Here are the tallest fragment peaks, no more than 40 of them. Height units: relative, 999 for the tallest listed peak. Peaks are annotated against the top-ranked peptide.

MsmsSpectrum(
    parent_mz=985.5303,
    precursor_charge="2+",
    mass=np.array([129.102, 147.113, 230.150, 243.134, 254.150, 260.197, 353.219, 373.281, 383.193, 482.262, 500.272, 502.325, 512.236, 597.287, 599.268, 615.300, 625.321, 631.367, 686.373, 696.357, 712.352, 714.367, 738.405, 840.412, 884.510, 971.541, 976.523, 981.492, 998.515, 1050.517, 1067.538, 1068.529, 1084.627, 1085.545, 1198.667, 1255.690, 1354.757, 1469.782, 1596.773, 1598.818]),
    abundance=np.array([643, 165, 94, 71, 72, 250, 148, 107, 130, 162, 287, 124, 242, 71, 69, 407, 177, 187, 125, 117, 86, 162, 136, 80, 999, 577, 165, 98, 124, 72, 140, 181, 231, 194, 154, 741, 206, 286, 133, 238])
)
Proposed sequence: none found
Neutral mass: 1969.046 Da

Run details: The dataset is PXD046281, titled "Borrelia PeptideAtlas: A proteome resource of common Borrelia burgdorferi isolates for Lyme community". The sample originates from Borreliella burgdorferi. Experimental condition: run type: fraction series; strain: B31-5A4; extract: total proteome, high pH reversed-phase fractionation; fraction: fraction 1.